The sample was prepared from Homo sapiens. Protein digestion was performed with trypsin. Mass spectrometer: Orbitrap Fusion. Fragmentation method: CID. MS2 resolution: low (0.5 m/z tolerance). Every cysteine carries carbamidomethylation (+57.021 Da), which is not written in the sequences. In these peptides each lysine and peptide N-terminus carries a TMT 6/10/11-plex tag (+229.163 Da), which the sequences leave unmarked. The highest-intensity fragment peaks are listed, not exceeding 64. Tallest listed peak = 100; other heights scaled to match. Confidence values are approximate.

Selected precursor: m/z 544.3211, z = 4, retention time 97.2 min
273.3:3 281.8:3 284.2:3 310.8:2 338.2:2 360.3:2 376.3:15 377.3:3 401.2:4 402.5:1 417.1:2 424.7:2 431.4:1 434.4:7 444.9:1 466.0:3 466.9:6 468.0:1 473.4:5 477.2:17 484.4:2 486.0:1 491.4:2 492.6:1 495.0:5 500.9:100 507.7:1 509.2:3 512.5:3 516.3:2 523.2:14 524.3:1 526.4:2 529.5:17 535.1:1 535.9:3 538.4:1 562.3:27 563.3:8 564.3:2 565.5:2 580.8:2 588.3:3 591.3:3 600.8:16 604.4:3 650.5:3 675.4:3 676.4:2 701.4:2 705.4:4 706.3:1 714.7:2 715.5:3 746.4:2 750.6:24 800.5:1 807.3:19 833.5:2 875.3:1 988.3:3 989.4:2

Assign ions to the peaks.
[(281.8, "y_2++"), (376.3, "y_1"), (377.3, "y_1 13C"), (477.2, "b_8+++"), (500.9, "b_9+++"), (523.2, "y_7++"), (562.3, "y_2"), (563.3, "y_2 13C"), (565.5, "b_5++"), (600.8, "b_6++ or b_11+++"), (650.5, "b_7++"), (675.4, "y_3"), (676.4, "y_3 13C"), (750.6, "b_9++"), (807.3, "b_10++")]

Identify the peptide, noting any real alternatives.
KFEEHAVEALWK
Posterior probability: 0.98

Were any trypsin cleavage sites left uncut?
1 (after K1).